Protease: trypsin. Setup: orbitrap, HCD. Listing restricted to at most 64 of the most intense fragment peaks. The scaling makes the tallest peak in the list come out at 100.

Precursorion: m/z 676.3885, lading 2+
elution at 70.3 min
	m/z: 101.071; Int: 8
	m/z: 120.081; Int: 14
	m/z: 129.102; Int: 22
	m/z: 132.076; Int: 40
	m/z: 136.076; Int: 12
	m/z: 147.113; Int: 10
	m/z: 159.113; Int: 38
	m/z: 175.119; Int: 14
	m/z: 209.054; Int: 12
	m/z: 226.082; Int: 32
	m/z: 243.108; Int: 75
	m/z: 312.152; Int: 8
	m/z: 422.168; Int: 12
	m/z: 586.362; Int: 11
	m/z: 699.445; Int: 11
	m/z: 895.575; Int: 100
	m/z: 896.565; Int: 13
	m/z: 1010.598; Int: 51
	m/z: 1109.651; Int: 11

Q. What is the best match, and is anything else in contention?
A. NQVDPVIAGALVR, 99%

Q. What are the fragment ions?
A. 101.071: immonium Q | 175.119: y1 | 226.082: b2-NH3 | 243.108: b2 | 312.152: internal VDP | 586.362: y6 | 699.445: y7 | 895.575: y9 | 1010.598: y10 | 1109.651: y11

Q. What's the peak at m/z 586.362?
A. The m/z 586.362 peak is y6, meaning the last 6 residues (AGALVR), charge 1+.